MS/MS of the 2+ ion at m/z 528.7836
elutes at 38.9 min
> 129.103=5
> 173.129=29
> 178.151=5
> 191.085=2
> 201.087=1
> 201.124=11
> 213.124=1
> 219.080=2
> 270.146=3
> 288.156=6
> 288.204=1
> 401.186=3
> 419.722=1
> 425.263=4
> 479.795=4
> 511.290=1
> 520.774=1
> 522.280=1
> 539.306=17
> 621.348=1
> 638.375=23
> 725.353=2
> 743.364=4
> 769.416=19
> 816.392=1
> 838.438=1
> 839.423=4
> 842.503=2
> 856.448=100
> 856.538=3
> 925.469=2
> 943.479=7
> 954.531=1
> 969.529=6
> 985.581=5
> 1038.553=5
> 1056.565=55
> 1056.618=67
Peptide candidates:
1. SLSMVNHRL, 0.99
Mods: none | Chemical formula: C44H77N15O13S | Precursor mass error: -1.8 ppm | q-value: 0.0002 | Protein: Integrin alpha-3 (ITGA3, P26006) | Species: Homo sapiens | Residues whose order the peaks leave open: none
Fragment annotation: 856.448 [y7]; 1056.565 [p]; 173.129 [a2]; 638.375 [y5]; 769.416 [y6]; 539.306 [y4]; 201.124 [b2]; 288.156 [b3]; 969.529 [y8]; 425.263 [y3]; 839.423 [y7-NH3]; 270.146 [b3-H2O]; 401.186 [b4-H2O]; 925.469 [b8]; 191.085 [internal-SM-CO]; 219.080 [internal-SM]; 419.722 [y7-H2O++]; 288.204 [y2]; 621.348 [y5-NH3]; 522.280 [y4-NH3]; 838.438 [y7-H2O]

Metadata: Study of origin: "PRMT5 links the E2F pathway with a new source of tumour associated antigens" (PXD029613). Species: Homo sapiens. Sample details: strain: HCT116; material: colon cancer cells. Measurement was carried out with no protease digestion. MS used: Orbitrap Fusion Lumos.